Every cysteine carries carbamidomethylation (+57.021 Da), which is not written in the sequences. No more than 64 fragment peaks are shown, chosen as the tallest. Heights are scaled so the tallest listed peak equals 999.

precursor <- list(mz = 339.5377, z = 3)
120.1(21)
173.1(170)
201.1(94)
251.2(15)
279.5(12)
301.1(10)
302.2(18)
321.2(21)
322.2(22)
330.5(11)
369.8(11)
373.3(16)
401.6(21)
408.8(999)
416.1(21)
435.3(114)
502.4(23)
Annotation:
* 408.8 = y7++
* 173.1 = a2
* 201.1 = b2 or b4++
Best match: SIAEDIIKK
Confidence: very high, 99%
Close rivals: none found
Mass error: -0.1 ppm
Source protein: Elongation factor G (fusA, A6QEJ9)
Organism: Staphylococcus aureus
Order not fixed by the main ion series: S1-I2, A3-K9

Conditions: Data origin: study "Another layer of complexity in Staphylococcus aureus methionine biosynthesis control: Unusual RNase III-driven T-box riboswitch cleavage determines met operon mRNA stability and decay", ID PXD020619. The origin of the sample is Staphylococcus aureus subsp. aureus str. Newman. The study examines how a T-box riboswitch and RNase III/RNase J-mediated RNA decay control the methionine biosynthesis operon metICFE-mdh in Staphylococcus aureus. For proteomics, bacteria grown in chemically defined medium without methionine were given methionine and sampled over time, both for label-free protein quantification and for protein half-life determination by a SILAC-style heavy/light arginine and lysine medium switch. Peptides were generated by digestion with trypsin. The data were collected using CID fragmentation. The fragment scans are low resolution (about ±0.5 m/z).